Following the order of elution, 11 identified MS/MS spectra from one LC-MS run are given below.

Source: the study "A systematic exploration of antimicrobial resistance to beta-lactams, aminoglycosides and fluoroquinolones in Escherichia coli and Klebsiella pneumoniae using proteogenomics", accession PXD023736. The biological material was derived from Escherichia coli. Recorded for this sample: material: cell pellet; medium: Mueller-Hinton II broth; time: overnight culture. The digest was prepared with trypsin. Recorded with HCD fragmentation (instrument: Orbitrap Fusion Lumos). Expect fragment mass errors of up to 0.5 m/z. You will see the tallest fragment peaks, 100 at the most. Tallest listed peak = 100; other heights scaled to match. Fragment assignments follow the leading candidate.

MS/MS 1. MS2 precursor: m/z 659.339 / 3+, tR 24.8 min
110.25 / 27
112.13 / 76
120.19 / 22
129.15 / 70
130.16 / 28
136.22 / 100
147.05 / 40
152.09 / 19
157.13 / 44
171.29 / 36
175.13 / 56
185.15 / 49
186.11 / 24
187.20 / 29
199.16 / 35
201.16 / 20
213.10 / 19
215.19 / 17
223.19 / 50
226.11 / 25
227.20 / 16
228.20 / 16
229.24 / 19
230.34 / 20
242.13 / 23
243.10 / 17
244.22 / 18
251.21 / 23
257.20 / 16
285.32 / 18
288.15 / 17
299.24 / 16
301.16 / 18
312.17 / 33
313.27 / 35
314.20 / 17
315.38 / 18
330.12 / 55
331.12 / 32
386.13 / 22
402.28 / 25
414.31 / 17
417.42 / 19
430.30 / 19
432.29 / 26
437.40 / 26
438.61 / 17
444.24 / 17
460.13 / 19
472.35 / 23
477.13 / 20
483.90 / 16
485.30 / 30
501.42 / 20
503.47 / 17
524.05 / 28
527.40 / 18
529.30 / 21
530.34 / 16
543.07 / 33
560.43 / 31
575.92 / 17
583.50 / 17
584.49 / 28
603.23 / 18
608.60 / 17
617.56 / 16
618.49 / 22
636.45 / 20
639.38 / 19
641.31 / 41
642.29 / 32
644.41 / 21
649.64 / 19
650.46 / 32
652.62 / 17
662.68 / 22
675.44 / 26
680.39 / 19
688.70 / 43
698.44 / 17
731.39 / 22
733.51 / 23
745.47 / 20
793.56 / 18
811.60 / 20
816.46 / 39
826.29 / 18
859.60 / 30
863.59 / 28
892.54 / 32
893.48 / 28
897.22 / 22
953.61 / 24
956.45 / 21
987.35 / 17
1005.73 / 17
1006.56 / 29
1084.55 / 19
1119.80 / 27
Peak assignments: 175.13 y(1)+ +R, 816.46 y(7)+, 953.61 y(8)+ +H, 1084.55 y(9)+ +M, 543.07 y(9)++, 698.44 y(12)++ +VLV, 863.59 y(15)++ +SDQ, 251.21 b(2)+ +HI, 680.39 b(6)+, 793.56 b(7)+ +L, 892.54 b(8)+ +V, 157.13 y(1)-H2O+, 223.19 a(2)+
Best candidate: HISDQVLVMHQGEVVER - firm
Modified residues: none; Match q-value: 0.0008

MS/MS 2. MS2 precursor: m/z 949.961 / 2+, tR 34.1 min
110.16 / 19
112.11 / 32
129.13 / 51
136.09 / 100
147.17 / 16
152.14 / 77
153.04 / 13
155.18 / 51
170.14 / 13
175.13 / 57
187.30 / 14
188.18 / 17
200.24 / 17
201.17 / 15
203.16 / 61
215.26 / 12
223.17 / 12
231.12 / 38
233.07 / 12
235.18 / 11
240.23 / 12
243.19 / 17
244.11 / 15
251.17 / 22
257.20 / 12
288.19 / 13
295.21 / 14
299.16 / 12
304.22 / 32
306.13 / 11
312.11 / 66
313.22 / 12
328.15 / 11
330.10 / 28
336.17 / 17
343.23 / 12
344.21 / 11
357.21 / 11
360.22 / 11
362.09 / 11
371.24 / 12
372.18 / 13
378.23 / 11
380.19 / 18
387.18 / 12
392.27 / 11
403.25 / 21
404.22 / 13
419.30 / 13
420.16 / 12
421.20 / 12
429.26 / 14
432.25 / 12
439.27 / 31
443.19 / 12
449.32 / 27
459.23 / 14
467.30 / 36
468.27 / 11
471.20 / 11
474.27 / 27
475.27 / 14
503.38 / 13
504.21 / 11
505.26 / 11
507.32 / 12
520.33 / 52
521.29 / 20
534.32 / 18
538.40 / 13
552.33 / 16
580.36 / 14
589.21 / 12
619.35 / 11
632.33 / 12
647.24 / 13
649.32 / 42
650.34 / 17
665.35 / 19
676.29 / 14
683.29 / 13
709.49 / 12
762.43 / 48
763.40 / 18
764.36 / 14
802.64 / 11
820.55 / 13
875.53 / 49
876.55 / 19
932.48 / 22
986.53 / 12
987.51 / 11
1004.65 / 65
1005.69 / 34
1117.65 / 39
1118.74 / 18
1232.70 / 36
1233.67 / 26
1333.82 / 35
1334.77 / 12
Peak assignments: 175.13 y(1)+ +R, 312.11 y(2)+ +H, 449.32 y(3)+ +H, 520.33 y(4)+ +A, 649.32 y(5)+ +E, 762.43 y(6)+ +I, 875.53 y(7)+ +I, 1004.65 y(8)+ +E, 1117.65 y(9)+ +I, 1232.70 y(10)+ +D, 1333.82 y(11)+ +T, 231.12 b(2)+ +VM, 288.19 b(3)+ +G, 403.25 b(4)+ +D, 295.21 y(2)-NH3+, 432.25 y(3)-NH3+, 632.33 y(5)-NH3+, 986.53 y(8)-H2O+, 203.16 a(2)+, 110.16 Imm-H, 136.09 Imm-Y, 521.29 y(4)+ iso1, 650.34 y(5)+ iso1, 763.40 y(6)+ iso1, 876.55 y(7)+ iso1, 1005.69 y(8)+ iso1, 1118.74 y(9)+ iso1, 1233.67 y(10)+ iso1, 1334.77 y(11)+ iso1
Best candidate: VMGDYTDIEIIEAHHR - firm
Modified residues: none; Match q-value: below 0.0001

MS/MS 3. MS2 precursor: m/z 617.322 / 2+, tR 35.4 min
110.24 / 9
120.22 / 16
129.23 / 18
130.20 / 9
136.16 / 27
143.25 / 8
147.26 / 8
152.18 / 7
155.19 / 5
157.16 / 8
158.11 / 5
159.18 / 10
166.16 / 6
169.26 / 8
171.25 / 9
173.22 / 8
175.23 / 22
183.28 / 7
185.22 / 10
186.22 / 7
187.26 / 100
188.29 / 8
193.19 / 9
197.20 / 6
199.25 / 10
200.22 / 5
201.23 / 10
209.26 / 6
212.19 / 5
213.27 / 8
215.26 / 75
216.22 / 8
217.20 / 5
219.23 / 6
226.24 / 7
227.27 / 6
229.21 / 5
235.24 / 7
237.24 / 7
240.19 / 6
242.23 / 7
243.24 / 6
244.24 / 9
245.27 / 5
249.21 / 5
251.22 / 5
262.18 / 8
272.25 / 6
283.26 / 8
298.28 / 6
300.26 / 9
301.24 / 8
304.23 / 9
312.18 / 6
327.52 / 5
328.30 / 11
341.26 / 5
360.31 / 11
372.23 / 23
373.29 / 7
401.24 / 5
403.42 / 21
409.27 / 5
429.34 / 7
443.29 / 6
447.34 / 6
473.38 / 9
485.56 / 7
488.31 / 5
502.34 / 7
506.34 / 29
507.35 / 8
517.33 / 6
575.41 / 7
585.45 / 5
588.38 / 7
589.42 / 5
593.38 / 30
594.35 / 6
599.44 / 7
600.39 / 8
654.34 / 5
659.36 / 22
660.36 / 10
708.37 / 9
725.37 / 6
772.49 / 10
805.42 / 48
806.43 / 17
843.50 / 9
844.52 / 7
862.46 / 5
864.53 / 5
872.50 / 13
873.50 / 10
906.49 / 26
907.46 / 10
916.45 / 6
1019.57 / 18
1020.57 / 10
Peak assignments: 147.26 y(1)+ +K, 262.18 y(2)+ +D, 409.27 y(3)+ +F, 506.34 y(4)+ +P, 593.38 y(5)+ +S, 708.37 y(6)+ +D, 805.42 y(7)+ +P, 403.42 y(7)++, 906.49 y(8)+ +T, 1019.57 y(9)+ +I, 215.26 b(2)+ +TL, 328.30 b(3)+ +I, 429.34 b(4)+ +T, 129.23 y(1)-H2O+, 244.24 y(2)-H2O+, 488.31 y(4)-H2O+, 575.41 y(5)-H2O+, 197.20 b(2)-H2O+, 187.26 a(2)+, 300.26 a(3)+, 120.22 Imm-F, 507.35 y(4)+ iso1, 594.35 y(5)+ iso1, 806.43 y(7)+ iso1, 907.46 y(8)+ iso1, 1020.57 y(9)+ iso1
Best candidate: TLITPDSPFDK - firm
Modified residues: none; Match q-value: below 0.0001

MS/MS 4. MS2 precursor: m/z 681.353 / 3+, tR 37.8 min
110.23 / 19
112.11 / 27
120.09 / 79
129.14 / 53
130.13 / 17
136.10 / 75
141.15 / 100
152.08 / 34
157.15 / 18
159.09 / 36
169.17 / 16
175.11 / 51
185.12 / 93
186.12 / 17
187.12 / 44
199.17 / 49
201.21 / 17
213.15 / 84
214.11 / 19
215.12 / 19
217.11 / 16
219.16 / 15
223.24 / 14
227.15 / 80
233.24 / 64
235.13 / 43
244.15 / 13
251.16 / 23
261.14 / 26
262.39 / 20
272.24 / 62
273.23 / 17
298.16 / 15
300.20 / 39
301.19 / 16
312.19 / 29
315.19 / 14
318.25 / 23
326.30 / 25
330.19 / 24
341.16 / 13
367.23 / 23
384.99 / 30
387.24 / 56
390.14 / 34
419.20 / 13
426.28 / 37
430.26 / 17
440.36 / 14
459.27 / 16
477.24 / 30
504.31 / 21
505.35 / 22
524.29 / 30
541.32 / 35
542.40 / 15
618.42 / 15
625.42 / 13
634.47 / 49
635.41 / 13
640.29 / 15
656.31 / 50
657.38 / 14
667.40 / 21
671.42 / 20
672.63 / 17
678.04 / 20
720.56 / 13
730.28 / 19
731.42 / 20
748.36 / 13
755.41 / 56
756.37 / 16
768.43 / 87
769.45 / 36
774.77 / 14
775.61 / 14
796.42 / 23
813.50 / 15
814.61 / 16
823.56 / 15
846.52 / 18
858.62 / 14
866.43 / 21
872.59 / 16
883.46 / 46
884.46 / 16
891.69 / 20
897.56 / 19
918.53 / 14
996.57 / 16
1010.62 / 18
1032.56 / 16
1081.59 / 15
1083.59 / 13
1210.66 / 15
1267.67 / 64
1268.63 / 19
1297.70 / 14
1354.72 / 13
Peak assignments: 175.11 y(1)+ +R, 387.24 y(3)+ +PD, 524.29 y(4)+ +H, 671.42 y(5)+ +F, 768.43 y(6)+ +P, 384.99 y(6)++, 897.56 y(7)+ +E, 1010.62 y(8)+ +L, 1081.59 y(9)+ +A, 541.32 y(9)++, 1210.66 y(10)+ +E, 656.31 y(11)++ +T, 720.56 y(12)++ +K, 813.50 y(14)++ +GE, 891.69 y(16)++ +GV, 261.14 b(2)+ +FL, 318.25 b(3)+ +G, 731.42 b(7)+, 1032.56 b(10)+ +TEA, 157.15 y(1)-H2O+, 300.20 b(3)-H2O+, 233.24 a(2)+, 110.23 Imm-H, 120.09 Imm-F, 769.45 y(6)+ iso1
Best candidate: FLGVGEKTEALEPFHPDR - firm
Modified residues: none; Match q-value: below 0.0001

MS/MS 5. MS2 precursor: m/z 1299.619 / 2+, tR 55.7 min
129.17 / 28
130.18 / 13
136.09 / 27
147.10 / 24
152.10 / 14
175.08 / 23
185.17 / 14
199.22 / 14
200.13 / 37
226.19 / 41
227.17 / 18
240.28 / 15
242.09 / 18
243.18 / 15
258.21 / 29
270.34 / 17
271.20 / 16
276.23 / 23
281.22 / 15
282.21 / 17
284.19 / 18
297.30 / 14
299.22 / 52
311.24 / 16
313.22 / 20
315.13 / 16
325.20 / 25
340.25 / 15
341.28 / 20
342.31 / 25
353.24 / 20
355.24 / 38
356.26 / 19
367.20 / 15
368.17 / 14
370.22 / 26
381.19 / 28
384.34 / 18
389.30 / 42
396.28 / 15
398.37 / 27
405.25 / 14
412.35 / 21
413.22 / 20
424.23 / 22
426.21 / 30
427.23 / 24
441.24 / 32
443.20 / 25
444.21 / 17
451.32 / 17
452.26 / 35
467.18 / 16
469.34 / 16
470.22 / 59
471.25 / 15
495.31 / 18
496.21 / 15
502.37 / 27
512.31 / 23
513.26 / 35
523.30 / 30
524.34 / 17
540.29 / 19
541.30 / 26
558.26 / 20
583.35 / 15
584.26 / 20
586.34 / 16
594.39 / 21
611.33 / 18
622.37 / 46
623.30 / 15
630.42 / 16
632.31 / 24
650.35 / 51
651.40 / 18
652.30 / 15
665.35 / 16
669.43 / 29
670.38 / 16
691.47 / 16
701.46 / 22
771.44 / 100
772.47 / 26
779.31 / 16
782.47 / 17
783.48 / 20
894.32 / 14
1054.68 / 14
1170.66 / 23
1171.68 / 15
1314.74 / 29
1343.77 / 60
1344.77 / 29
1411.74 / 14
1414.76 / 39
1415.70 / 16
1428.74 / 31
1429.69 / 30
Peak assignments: 147.10 y(1)+ +K, 276.23 y(2)+ +E, 389.30 y(3)+ +L, 502.37 y(4)+ +I, 630.42 y(5)+ +Q, 701.46 y(6)+ +A, 1170.66 y(10)+, 185.17 b(2)+ +SP, 284.19 b(3)+ +V, 398.37 b(4)+ +N, 513.26 b(5)+ +D, 650.35 b(6)+ +H, 894.32 b(8)+ +PF, 1314.74 b(11)+ +C(cam)LF, 1428.74 b(12)+ +N, 129.17 y(1)-H2O+, 258.21 y(2)-H2O+, 1414.76 y(12)-NH3+, 381.19 b(4)-NH3+, 495.31 b(5)-H2O+, 632.31 b(6)-H2O+, 370.22 a(4)+, 622.37 a(6)+, 651.40 b(6)+ iso1, 1171.68 y(10)+ iso1, 1415.70 y(12)-NH3+ iso1, 1429.69 b(12)+ iso1
Best candidate: SPVNDHPFC(cam)LFNPQEDAQILEK - firm
Modified residues: carbamidomethylation on C9; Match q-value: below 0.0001

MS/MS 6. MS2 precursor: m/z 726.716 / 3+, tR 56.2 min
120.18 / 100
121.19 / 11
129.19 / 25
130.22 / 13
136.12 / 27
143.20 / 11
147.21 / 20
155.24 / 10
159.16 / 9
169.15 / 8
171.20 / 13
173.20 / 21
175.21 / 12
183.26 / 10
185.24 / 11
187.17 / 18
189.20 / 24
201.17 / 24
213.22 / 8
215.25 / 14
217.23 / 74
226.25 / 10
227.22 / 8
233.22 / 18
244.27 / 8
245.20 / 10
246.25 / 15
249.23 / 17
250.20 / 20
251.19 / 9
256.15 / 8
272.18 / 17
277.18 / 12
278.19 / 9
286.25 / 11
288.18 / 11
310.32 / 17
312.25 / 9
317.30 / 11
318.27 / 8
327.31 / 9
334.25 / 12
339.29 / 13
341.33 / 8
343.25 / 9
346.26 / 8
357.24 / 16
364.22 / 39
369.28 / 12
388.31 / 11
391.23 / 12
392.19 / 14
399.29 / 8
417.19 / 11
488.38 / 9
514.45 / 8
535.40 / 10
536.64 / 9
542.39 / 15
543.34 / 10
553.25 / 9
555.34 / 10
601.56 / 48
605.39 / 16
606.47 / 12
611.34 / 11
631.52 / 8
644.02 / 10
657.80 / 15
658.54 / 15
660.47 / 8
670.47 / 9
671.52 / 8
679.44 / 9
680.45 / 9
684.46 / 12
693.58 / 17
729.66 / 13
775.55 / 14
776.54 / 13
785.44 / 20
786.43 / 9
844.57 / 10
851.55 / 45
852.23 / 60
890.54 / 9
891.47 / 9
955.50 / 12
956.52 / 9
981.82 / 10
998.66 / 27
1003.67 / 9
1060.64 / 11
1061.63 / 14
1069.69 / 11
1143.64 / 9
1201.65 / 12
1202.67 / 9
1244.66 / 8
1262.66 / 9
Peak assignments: 147.21 y(1)+ +K, 246.25 y(2)+ +V, 317.30 y(3)+ +A, 388.31 y(4)+ +A, 729.66 y(14)++, 851.55 y(16)++ +PF, 981.82 y(18)++ +FL, 217.23 b(2)+ +SE, 364.22 b(3)+ +F, 1061.63 b(9)+, 129.19 y(1)-H2O+, 346.26 b(3)-H2O+, 189.20 a(2)+, 120.18 Imm-F
Best candidate: SEFLPFSRPAMGVEELAAVK - firm
Modified residues: none; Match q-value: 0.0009

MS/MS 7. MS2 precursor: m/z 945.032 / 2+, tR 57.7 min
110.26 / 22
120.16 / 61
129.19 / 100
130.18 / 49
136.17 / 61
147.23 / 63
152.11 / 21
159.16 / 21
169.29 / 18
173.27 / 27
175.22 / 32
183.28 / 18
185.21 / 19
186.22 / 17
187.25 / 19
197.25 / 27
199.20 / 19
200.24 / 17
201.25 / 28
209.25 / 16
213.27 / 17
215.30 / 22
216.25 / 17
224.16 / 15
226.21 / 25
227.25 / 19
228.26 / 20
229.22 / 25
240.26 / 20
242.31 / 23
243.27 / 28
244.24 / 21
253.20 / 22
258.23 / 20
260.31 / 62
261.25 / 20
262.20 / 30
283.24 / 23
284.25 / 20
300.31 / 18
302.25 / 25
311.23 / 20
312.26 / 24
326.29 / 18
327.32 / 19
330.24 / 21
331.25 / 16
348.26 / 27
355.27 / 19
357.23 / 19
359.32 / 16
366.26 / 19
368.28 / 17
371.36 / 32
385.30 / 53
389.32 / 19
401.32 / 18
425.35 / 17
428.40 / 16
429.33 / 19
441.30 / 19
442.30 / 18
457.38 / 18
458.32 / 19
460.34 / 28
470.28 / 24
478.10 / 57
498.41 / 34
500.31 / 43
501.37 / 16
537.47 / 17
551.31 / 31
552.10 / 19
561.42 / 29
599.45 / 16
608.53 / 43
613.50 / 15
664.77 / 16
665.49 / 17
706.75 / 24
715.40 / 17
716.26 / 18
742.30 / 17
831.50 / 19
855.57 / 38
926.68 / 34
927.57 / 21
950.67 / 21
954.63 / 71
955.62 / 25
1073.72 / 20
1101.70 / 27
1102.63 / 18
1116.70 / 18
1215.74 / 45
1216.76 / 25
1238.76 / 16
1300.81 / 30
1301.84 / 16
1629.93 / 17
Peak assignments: 147.23 y(1)+ +K, 260.31 y(2)+ +L, 389.32 y(3)+ +E, 460.34 y(4)+ +A, 561.42 y(5)+ +T, 229.22 b(2)+ +ID, 385.30 b(3)+ +R, 498.41 b(4)+ +L, 855.57 b(7)+ +PPY, 954.63 b(8)+ +V, 478.10 b(8)++, 1101.70 b(9)+ +F, 551.31 b(9)++, 1215.74 b(10)+ +N, 608.53 b(10)++, 1629.93 b(14)+, 129.19 y(1)-H2O+, 242.31 y(2)-H2O+, 243.27 y(2)-NH3+, 371.36 y(3)-H2O+, 368.28 b(3)-NH3+, 201.25 a(2)+, 357.23 a(3)+, 1073.72 a(9)+, 599.45 y(10)++ or b(10)-H2O++, 120.16 Imm-F, 136.17 Imm-Y, 955.62 b(8)+ iso1, 1102.63 b(9)+ iso1, 1216.76 b(10)+ iso1
Best candidate: IDRLPPYVFNITAELK - firm
Modified residues: none; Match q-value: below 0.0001

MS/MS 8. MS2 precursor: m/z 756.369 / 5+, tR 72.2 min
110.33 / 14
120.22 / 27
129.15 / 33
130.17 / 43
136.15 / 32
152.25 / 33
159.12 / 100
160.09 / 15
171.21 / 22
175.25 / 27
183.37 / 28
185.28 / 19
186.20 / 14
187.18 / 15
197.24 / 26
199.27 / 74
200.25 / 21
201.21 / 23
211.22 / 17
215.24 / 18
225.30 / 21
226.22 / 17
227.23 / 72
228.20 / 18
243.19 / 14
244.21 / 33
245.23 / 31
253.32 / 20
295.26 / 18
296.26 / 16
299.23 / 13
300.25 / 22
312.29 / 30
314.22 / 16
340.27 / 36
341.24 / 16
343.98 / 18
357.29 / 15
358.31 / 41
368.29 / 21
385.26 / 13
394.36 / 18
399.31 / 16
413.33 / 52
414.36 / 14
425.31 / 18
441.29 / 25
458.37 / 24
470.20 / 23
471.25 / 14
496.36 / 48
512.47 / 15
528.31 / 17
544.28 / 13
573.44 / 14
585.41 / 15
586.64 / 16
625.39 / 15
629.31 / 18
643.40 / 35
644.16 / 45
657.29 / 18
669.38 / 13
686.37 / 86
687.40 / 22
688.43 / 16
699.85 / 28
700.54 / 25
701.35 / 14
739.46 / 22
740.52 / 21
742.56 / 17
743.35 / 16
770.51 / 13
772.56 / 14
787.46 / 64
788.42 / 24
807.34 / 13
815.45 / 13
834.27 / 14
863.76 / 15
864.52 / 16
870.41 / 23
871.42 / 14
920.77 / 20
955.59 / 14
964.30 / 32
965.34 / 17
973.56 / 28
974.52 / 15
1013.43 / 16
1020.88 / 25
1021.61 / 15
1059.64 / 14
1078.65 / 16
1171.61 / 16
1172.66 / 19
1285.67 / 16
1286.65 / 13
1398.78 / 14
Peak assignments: 175.25 y(1)+ +R, 413.33 y(3)+ +HT, 528.31 y(4)+ +D, 629.31 y(5)+ +T, 686.37 y(6)+ +G, 343.98 y(6)++, 787.46 y(7)+ +T, 394.36 y(7)++, 973.56 y(8)+ +W, 1171.61 y(10)+ +PT, 1286.65 y(11)+ +D, 644.16 y(11)++, 964.30 y(17)++, 211.22 b(2)+ +LP, 340.27 b(3)+ +E, 227.23 b(4)++ +L, 1398.78 b(12)+, 669.38 y(6)-NH3+, 312.29 a(3)+, 425.31 a(4)+, 643.40 y(17)+++ or a(6)+, 159.12 Imm-W, 414.36 y(3)+ iso1, 687.40 y(6)+ iso1, 788.42 y(7)+ iso1, 974.52 y(8)+ iso1
Best candidate: LPELMSLLRDDDILILTADHGC(cam)DPTWTGTDHTR - good
Modified residues: carbamidomethylation on C22; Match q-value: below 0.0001

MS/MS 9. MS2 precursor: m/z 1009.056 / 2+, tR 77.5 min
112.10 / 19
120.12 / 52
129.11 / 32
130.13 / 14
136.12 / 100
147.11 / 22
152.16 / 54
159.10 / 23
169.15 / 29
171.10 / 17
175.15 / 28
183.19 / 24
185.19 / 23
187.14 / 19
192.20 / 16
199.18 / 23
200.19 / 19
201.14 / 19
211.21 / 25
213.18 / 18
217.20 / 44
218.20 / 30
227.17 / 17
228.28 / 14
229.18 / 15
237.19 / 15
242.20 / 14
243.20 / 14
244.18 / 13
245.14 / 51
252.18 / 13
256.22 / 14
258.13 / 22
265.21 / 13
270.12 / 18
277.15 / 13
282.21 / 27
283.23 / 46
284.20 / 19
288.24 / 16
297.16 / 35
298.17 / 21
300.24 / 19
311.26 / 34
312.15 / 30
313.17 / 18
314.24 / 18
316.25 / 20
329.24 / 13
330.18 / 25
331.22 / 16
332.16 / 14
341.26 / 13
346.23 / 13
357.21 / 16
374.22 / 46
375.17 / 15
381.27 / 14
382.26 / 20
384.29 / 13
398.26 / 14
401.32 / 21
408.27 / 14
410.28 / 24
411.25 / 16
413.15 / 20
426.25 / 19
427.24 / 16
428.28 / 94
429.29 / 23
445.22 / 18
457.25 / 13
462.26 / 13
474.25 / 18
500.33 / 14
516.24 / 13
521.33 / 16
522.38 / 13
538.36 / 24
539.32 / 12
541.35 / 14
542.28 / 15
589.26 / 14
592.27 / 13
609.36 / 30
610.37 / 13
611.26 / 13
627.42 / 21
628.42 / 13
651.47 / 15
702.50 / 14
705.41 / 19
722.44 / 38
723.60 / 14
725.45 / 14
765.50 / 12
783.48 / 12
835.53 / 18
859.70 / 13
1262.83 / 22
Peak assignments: 147.11 y(1)+ +K, 428.28 y(4)+ +PLA, 541.35 y(5)+ +I, 725.45 y(7)+ +AL, 1262.83 y(12)+, 311.26 b(2)+ +YF, 382.26 b(3)+ +A, 129.11 y(1)-H2O+, 201.14 y(2)-NH3+, 410.28 y(4)-H2O+, 835.53 y(8)-H2O+, 283.23 a(2)+, 120.12 Imm-F, 429.29 y(4)+ iso1
Best candidate: YFAPFEPAQIQALIPLAK - good
Modified residues: none; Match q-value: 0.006

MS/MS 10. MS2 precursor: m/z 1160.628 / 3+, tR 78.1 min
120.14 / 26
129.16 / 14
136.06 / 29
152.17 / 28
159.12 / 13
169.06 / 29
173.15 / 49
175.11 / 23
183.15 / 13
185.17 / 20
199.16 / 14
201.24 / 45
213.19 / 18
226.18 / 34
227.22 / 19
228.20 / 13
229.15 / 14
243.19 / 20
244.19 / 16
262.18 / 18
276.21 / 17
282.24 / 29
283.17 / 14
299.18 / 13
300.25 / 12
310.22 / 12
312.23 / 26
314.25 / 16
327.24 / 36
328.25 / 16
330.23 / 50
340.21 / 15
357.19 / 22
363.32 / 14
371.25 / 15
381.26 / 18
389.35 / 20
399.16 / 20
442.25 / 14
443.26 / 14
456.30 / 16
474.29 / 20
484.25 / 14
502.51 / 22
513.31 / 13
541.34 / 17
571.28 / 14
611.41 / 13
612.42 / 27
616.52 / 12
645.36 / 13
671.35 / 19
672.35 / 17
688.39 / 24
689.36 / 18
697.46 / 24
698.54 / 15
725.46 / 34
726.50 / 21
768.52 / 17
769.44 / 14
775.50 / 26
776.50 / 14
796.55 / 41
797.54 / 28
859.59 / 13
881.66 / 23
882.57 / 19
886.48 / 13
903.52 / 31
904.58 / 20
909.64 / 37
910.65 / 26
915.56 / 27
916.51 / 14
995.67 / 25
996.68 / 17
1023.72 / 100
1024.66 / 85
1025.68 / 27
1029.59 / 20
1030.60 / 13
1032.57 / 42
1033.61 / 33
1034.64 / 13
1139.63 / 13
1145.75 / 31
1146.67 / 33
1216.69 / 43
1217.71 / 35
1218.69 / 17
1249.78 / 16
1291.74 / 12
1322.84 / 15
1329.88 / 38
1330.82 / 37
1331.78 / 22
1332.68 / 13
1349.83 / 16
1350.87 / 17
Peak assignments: 175.11 y(1)+ +R, 276.21 y(2)+ +T, 389.35 y(3)+ +L, 502.51 y(4)+ +L, 688.39 y(6)+ +GE, 775.50 y(7)+ +S, 903.52 y(8)+ +Q, 1032.57 y(9)+ +E, 1145.75 y(10)+ +L, 1216.69 y(11)+ +A, 1329.88 y(12)+ +L, 357.19 b(3)+ +RAE, 541.34 b(5)+ +IA, 612.42 b(6)+ +A, 725.46 b(7)+ +I, 363.32 b(7)++, 796.55 b(8)+ +A, 909.64 b(9)+ +L, 1023.72 b(10)+ +N, 1349.83 b(13)+ +PQT, 340.21 b(3)-NH3+, 129.16 a(1)+, 697.46 a(7)+, 768.52 a(8)+, 881.66 a(9)+, 995.67 a(10)+, 886.48 y(16)++ or y(8)-NH3+, 120.14 Imm-F, 726.50 b(7)+ iso1, 776.50 y(7)+ iso1, 904.58 y(8)+ iso1, 910.65 b(9)+ iso1, 1033.61 y(9)+ iso1, 1217.71 y(11)+ iso1, 1330.82 y(12)+ iso1
Best candidate: RAEIAAIALNPQTPDFNNTILALEQSGELLTR - firm
Modified residues: none; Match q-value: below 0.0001

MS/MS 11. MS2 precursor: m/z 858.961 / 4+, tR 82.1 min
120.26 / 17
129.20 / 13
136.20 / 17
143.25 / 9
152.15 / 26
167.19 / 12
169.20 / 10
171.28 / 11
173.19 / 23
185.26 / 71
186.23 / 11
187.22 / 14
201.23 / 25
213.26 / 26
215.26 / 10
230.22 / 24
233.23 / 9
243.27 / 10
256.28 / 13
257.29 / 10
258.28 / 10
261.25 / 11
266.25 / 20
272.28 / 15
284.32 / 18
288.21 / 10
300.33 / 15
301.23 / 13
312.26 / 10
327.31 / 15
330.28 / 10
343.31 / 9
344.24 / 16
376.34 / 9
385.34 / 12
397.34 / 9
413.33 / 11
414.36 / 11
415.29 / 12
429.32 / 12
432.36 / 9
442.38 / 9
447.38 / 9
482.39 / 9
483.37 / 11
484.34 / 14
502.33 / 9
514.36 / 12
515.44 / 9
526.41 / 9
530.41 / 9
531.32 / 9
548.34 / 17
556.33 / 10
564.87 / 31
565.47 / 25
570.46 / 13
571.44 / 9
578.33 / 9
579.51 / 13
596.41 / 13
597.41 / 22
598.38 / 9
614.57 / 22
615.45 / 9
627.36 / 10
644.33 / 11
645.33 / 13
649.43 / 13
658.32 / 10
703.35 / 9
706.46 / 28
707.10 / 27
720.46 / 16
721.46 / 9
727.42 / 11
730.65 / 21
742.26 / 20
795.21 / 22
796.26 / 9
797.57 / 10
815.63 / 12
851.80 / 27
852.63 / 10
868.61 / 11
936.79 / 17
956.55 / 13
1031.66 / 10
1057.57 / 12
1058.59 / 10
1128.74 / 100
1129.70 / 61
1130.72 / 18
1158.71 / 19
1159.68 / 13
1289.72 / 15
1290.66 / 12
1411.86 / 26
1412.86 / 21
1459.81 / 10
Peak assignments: 272.28 y(2)+ +PR, 570.46 y(5)+ +GLK, 797.57 y(7)+ +NL, 868.61 y(8)+ +A, 1031.66 y(9)+ +Y, 1128.74 y(10)+ +P, 564.87 y(10)++, 1411.86 y(13)+ +PSV, 201.23 b(2)+ +SL, 429.32 b(4)+ +ID, 727.42 b(7)+ +NAL, 596.41 b(6)-H2O+, 597.41 b(6)-NH3+, 1158.71 b(11)-H2O+, 173.19 a(2)+, 614.57 b(6)+ or y(11)++, 120.26 Imm-F, 136.20 Imm-Y, 598.38 b(6)-NH3+ iso1, 1129.70 y(10)+ iso1, 1159.68 b(11)-H2O+ iso1, 1412.86 y(13)+ iso1
Best candidate: SLIDNALYGTQQVADTLFAPSVPYANLGLKPR - firm
Modified residues: none; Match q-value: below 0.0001